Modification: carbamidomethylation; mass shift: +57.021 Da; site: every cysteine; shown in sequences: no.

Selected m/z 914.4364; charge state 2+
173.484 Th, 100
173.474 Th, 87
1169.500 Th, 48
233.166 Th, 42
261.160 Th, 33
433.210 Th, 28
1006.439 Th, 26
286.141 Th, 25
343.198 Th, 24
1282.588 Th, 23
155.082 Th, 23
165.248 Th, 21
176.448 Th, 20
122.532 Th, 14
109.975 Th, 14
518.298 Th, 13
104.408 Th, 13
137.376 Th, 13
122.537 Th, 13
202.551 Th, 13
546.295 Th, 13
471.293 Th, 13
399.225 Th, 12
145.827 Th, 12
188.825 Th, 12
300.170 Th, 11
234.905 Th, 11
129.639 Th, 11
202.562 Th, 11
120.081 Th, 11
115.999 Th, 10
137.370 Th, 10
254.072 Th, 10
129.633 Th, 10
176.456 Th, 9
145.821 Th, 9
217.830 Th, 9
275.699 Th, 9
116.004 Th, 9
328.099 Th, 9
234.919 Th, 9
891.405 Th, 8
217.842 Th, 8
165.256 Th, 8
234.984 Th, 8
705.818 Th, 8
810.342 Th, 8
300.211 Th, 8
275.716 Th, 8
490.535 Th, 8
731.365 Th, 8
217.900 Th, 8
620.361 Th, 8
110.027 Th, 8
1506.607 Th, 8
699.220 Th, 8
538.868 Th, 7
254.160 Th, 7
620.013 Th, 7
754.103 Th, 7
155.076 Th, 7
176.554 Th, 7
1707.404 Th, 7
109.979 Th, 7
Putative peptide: FLGDIIYDCMEKPGAV
Confidence in the match: almost certain
Molecular formula: C82H126N18O25S2 | Monoisotopic mass: 1826.8583 Da | Mass error: -0.0 ppm | Explained intensity: 33% | From protein: Ferredoxin, 4Fe-4S, putative (DVU_0264, Q72FF0) | Position in protein: 424-439 | Species: Nitratidesulfovibrio vulgaris | Observed mass: 1826.858 Da | Stretches of unproven order: F1-L2, G3-D4, C9-E11, P13-V16
Peak assignments: 120.081 [imm F] | 233.166 [a2+] | 261.160 [b2+] | 286.141 [int. LGD] | 300.170 [b3-H2O+] | 343.198 [y4+] | 399.225 [int. LGDI] | 433.210 [b4+] | 471.293 [y5+] | 518.298 [a5+] | 546.295 [b5+] | 891.405 [y8+] | 1006.439 [y9+] | 1169.500 [y10+] | 1282.588 [y11+]

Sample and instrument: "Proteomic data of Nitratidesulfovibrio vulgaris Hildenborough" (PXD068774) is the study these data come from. Species sampled: Nitratidesulfovibrio vulgaris str. Hildenborough. Experimental condition: strain: Hildenborough DSM 644; material: whole cell pellet; treatment: no sulfamethoxazole; dose: 0 µM; medium: hydrogen, acetate, sulfate; time: day 31, late stationary phase; extract: tryptic digest of crude extract. Proteins were cut into peptides with trypsin. Recorded with HCD fragmentation (instrument: Orbitrap Fusion).